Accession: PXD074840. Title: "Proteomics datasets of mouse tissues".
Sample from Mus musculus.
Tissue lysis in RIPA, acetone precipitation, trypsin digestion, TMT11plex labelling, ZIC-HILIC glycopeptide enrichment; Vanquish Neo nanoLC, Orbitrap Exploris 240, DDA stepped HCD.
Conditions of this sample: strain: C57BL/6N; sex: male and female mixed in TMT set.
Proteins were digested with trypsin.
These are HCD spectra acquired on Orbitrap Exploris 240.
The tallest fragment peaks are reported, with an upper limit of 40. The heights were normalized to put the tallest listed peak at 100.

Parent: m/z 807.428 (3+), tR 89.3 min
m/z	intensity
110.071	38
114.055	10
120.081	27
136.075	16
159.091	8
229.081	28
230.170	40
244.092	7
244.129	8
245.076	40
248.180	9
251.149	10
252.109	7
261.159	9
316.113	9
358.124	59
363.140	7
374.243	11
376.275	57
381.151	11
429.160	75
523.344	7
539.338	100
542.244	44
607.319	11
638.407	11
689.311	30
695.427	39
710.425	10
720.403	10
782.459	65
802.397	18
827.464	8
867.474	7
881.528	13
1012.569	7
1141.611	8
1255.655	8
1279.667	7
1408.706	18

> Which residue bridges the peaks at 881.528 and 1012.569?
Taking the difference yields 131.041, in agreement with methionine (M), residue mass 131.040.

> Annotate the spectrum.
110.071: H immonium | 114.055: b(1) | 120.081: F immonium | 136.075: Y immonium | 229.081: b(2) | 230.170: intact tag | 244.092: internal NE | 244.129: internal VSG | 245.076: internal DE | 251.149: internal LH | 252.109: internal HN | 261.159: internal LF | 316.113: internal DEA | 358.124: b(3) | 363.140: internal HNE-H2O | 374.243: internal LFL | 376.275: y(1) | 381.151: internal HNE | 429.160: b(4) | 539.338: y(2) | 542.244: b(5) | 638.407: y(3) | 689.311: b(6) | 695.427: y(4) | 782.459: y(5) | 802.397: b(7) | 881.528: y(6) | 1012.569: y(7) | 1141.611: y(8) | 1255.655: y(9) | 1279.667: b(11) | 1408.706: b(12)

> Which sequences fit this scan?
(+42.01)-ADEALFLLLHNEMVSGVYK(+229.16)
Confidence: 99%